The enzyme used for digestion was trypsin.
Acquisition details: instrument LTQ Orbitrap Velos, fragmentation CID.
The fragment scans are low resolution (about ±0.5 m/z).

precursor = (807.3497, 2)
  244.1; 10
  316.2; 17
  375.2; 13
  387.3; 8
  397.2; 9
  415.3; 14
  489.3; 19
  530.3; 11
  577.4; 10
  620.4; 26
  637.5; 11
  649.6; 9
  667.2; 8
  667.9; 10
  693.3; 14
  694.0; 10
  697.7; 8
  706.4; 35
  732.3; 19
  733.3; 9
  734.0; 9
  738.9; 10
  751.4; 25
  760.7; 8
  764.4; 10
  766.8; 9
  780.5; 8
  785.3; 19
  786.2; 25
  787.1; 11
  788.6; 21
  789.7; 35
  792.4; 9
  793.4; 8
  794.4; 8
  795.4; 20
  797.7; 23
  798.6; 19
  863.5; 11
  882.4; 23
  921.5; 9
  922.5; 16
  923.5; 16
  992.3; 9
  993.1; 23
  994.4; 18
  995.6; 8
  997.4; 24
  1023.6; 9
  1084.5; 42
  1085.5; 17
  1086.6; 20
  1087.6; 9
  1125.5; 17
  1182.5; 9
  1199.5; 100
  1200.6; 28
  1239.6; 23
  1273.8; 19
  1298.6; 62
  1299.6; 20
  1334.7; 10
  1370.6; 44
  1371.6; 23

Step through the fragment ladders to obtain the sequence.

The precursor sits at m/z 807.3497 with charge 2+, so the neutral mass is 1612.685 Da.

y ladder from the C-terminus, baseline water + proton = 19.018:
y2 244.1: +225.1 = tentatively K/Q + P, order unknown
y3 375.2: +131.1 = M
y4 489.3: +114.1 = N
y5 620.4: +131.1 = M
y6 751.4: +131.0 = M
y7 882.4: +131.0 = M
y8 997.4: +115.0 = D
y9 1084.5: +87.1 = S
y10 1199.5: +115.0 = D
y11 1298.6: +99.1 = V
From the final y ion to the whole peptide (MH+): 315.1 = tentatively E + W, order unknown

Take a proton (1.007) as the start and read the b series from the N-terminus:
b ion 316.2: +315.2 = tentatively E + W, order unknown
b ion 415.3: +99.1 = V
b ion 530.3: +115.0 = D
b ion 732.3: +202.0 = tentatively A + M, or C + V, or D + S, or T + T, order unknown
b ion 863.5: +131.2 = M
b ion 1125.5: +262.0 = tentatively D + F, or D + M(+15.99), or M + M, or V + Y, order unknown
b ion 1239.6: +114.1 = N
b ion 1370.6: +131.0 = M
Gap from the last b ion to MH+ - H2O: 225.1 = tentatively K/Q + P, order unknown

Result: <gap 315.2>VDSDMMMNM<gap 225.1>, incomplete where a mass is shown.

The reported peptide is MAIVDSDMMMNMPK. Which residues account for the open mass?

315.2: MAI, 315.162 by calculation
225.1: PK, 225.148 by calculation
Total: 1612.679 Da calculated, 1612.685 Da from the precursor.

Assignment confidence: 99%
Ion assignments: 244.1 y2 | 375.2 y3 | 489.3 y4 | 620.4 y5 | 751.4 y6 | 882.4 y7 | 997.4 y8 | 1084.5 y9 | 1199.5 y10 | 1298.6 y11 | 706.4 y12^2+ | 316.2 b3 | 415.3 b4 | 530.3 b5 | 732.3 b7 | 863.5 b8 | 1125.5 b10 | 1239.6 b11 | 1370.6 b12 | 1182.5 y10-NH3 | 387.3 a4 | 733.3 b7 isotope | 1085.5 y9 isotope | 1200.6 y10 isotope | 1299.6 y11 isotope | 1371.6 b12 isotope